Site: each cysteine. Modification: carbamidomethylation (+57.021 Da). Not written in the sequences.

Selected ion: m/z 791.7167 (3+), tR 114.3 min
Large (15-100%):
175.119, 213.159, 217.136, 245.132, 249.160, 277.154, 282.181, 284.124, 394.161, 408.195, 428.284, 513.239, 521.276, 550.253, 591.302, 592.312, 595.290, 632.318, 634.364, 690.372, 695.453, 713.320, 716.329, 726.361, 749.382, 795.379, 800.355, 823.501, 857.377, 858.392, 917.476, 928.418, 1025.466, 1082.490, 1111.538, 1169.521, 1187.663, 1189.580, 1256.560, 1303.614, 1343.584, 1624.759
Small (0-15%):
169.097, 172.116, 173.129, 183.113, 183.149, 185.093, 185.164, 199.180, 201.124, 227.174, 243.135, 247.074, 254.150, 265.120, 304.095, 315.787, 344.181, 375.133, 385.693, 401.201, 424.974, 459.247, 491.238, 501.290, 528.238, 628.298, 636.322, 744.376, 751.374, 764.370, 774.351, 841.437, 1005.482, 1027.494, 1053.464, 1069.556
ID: YIMILDPAISSSGPAGSYRPYD
How sure: 99%
PTMs: none; Formula: C107H161N25O34S; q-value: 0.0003; Observed mass: 2372.128 Da; Cleavage: one end was not made by the enzyme; Residues the ladder does not order: Y1-I2, P7-A8, P20-D22
Fragment ions: 169.10 = int. PA, 173.13 = int. IS-CO, 183.11 = int. IS-H2O, 199.18 = int. IL-CO, 201.12 = int. IS, 217.14 = int. IM-CO, 227.17 = int. IL, 245.13 = int. IM, 249.16 = a2, 277.15 = b2, 282.18 = int. PAI, 284.12 = int. DPA, 394.16 = y3, 408.20 = b3, 513.24 = y9(2+), 521.28 = b4, 550.25 = y4, 632.32 = int. PAGSYR, 634.36 = b5, 713.32 = y5, 749.38 = b6, 800.36 = y6, 857.38 = y7, 917.48 = b8, 928.42 = y8, 1025.47 = y9, 1082.49 = y10, 1111.54 = b21-H2O(2+), 1169.52 = y11, 1256.56 = y12, 1343.58 = y13, 1624.76 = y16

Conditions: Organism: Cricetulus griseus. Conditions of this sample: strain: CHO-K1 (monoclonal antibody producing); material: cells; medium: SFM-II; treatment: temperature shift to 31 °C. Peptides were generated by digestion with trypsin. Spectra were acquired by HCD fragmentation; the instrument was Orbitrap Eclipse.